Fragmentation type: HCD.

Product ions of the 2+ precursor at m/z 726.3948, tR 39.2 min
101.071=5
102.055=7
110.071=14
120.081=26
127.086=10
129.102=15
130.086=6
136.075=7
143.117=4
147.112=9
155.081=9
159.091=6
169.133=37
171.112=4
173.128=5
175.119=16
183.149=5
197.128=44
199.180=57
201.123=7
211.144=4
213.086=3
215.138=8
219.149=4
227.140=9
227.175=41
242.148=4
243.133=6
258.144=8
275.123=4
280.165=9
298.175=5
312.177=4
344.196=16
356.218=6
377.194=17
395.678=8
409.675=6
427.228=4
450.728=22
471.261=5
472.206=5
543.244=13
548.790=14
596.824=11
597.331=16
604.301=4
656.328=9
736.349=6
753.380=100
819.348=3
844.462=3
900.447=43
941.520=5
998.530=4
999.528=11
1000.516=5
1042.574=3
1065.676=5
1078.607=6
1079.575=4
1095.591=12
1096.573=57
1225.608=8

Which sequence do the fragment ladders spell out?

Neutral precursor mass: 1450.775 Da, from m/z 726.3948 at charge 2+.

y ladder (C-terminus first), start = water + proton (19.018):
y1 175.119: +156.101 = R
y2 312.177: +137.058 = H
y3 472.206: +160.029 = C(+57.02)
y4 543.244: +71.038 = A
y5 656.328: +113.084 = L/I
y6 753.380: +97.052 = P
y7 900.447: +147.067 = F
y9 1096.573: +196.126 = tentatively P + V, order unknown
y10 1225.608: +129.035 = E
Gap between the last y ion and the whole peptide (MH+): 226.17 = maybe L/I + L/I

The b series goes from the N-terminus, and its starting value is a proton (1.007):
b2 227.175: +226.168 = maybe L/I + L/I
b3 356.218: +129.043 = E

That gives {226.168}E{196.126}FPLAC[Carbamidomethyl]HR; these steps do not settle the rest. Mass does not tell L from I, so L stands for either.

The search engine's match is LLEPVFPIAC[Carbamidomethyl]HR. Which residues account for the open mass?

LL accounts for the 226.168 gap (calc. 226.168).
PV accounts for the 196.126 gap (calc. 196.121).
Whole peptide: calculated 1450.775 Da, measured 1450.775.

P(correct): 99%
Interpreted peaks:
175.119	y1
312.177	y2
472.206	y3
543.244	y4
656.328	y5
753.380	y6
377.194	y6++
900.447	y7
450.728	y7++
1096.573	y9
548.790	y9++
1225.608	y10
227.175	b2
356.218	b3
736.349	y6-NH3
604.301	y10-H2O++
199.180	a2
169.133	int PV-CO
183.149	int PI-CO
197.128	int PV
211.144	int PI
215.138	int LE-CO
243.133	int LE
344.196	int PVF
102.055	immonium E
110.071	immonium H
120.081	immonium F